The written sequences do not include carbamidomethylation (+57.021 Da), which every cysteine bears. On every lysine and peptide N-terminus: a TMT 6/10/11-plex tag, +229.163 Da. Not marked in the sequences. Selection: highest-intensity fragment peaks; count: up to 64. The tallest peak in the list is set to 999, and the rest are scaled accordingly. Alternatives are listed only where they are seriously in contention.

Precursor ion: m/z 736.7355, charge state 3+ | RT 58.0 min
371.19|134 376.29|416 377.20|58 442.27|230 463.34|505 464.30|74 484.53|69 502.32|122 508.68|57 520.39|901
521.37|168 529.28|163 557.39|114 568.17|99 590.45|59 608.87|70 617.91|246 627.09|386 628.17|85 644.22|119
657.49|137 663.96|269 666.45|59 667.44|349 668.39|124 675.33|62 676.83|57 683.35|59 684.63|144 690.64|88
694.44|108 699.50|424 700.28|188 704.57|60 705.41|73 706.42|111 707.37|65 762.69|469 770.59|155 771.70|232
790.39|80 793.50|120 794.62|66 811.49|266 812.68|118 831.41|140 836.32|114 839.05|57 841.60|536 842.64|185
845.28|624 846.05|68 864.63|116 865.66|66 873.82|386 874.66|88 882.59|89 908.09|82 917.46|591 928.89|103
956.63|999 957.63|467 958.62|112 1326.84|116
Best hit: LVSQLADPSGEASGFGSK
Confidence in the match: 99%
Modifications: only the fixed ones
Formula: C91[13C]8H160N22[15N]2O32
Monoisotopic mass: 2207.1840 Da
Matched intensity: 82%
Bond coverage: 12 of 17
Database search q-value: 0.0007
Source protein: TOG domain-containing protein (PECAL_6P17710, A0A8J2X566)
Protein positions: 141-158
Residues whose order the peaks leave open: L1-V2, P8-E11, S13-G14
Interpreted peaks: 376.29 is y1, 377.20 is y1 M+1, 442.27 is b2, 463.34 is y2, 464.30 is y2 M+1, 502.32 is y3-H2O, 520.39 is y3, 521.37 is y3 M+1, 529.28 is b3, 590.45 is b10-H2O++, 617.91 is y11-H2O++, 627.09 is y11++, 657.49 is b4, 663.96 is b11++, 667.44 is y4, 668.39 is y4 M+1, 675.33 is y12-H2O++, 684.63 is y12++, 690.64 is b12-H2O++, 699.50 is b12++, 706.42 is y5-H2O, 707.37 is y5-H2O M+1, 762.69 is b14-H2O++, 770.59 is b5, 771.70 is b14++, 793.50 is y6-H2O, 794.62 is y6-H2O M+1, 811.49 is y6, 812.68 is y6 M+1, 841.60 is b6, 842.64 is b6 M+1, 845.28 is b15++, 873.82 is b16++, 882.59 is y7, 908.09 is b17-H2O++, 917.46 is b17++, 956.63 is b7, 957.63 is b7 M+1, 1326.84 is b11

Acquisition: The sample is from Pelagomonas calceolata. The sample: strain: CCMP1756; material: cells; medium: Aquil synthetic seawater; mixed conditions: iron replete, deplete and resupply at high and low light, day and night, plus pooled reference; fraction: 3. Protease used: trypsin. The measurements used LTQ Orbitrap Velos as the mass spectrometer and CID for fragmentation. Fragment masses are of low resolution, good to about 0.5 m/z.